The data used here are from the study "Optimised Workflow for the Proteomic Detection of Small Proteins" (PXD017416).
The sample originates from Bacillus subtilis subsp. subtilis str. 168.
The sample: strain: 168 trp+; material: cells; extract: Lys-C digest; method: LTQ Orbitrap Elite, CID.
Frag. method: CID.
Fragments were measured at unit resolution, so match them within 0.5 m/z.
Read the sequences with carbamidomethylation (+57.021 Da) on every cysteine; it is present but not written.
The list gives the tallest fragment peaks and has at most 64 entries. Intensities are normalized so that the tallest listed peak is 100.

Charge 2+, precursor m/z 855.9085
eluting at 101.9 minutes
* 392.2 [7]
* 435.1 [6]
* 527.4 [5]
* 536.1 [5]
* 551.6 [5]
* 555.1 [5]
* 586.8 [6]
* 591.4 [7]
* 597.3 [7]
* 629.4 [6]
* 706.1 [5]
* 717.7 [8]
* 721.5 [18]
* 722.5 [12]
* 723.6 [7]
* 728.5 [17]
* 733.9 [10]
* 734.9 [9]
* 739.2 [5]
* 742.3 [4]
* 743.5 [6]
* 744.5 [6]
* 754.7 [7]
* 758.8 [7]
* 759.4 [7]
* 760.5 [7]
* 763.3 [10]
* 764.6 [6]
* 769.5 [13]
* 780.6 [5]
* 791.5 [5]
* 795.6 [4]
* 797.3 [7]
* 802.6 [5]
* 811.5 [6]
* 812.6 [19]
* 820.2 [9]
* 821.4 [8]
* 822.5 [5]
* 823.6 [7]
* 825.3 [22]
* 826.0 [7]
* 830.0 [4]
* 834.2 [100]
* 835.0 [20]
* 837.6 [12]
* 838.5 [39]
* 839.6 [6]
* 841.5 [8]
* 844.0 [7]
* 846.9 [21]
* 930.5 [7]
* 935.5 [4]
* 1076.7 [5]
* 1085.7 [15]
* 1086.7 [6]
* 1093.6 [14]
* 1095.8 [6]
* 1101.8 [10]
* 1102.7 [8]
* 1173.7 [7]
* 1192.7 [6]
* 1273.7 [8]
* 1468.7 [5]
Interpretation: NAFDAVYK(+43.01)TYGQYK
Probability: 35%
Measured neutral mass: 1709.802 Da
Explained peaks:
* 392.2 [7] = unknown
* 435.1 [6] = unknown
* 527.4 [5] = unknown
* 536.1 [5] = unknown
* 551.6 [5] = unknown
* 555.1 [5] = unknown
* 586.8 [6] = unknown
* 591.4 [7] = unknown
* 597.3 [7] = unknown
* 629.4 [6] = unknown
* 706.1 [5] = unknown
* 717.7 [8] = unknown
* 721.5 [18] = unknown
* 722.5 [12] = unknown
* 723.6 [7] = unknown
* 728.5 [17] = unknown
* 733.9 [10] = unknown
* 734.9 [9] = unknown
* 739.2 [5] = unknown
* 742.3 [4] = y6-NH3
* 743.5 [6] = unknown
* 744.5 [6] = unknown
* 754.7 [7] = unknown
* 758.8 [7] = unknown
* 759.4 [7] = y6
* 760.5 [7] = unknown
* 763.3 [10] = b7-H2O or y12^2
* 764.6 [6] = unknown
* 769.5 [13] = unknown
* 780.6 [5] = unknown
* 791.5 [5] = unknown
* 795.6 [4] = unknown
* 797.3 [7] = unknown
* 802.6 [5] = unknown
* 811.5 [6] = unknown
* 812.6 [19] = unknown
* 820.2 [9] = unknown
* 821.4 [8] = unknown
* 822.5 [5] = unknown
* 823.6 [7] = unknown
* 825.3 [22] = unknown
* 826.0 [7] = unknown
* 830.0 [4] = unknown
* 834.2 [100] = unknown
* 835.0 [20] = unknown
* 837.6 [12] = unknown
* 838.5 [39] = unknown
* 839.6 [6] = unknown
* 841.5 [8] = unknown
* 844.0 [7] = unknown
* 846.9 [21] = precursor-H2O^2
* 930.5 [7] = y7
* 935.5 [4] = b8-NH3
* 1076.7 [5] = unknown
* 1085.7 [15] = unknown
* 1086.7 [6] = unknown
* 1093.6 [14] = y8
* 1095.8 [6] = unknown
* 1101.8 [10] = unknown
* 1102.7 [8] = unknown
* 1173.7 [7] = unknown
* 1192.7 [6] = y9
* 1273.7 [8] = b11
* 1468.7 [5] = unknown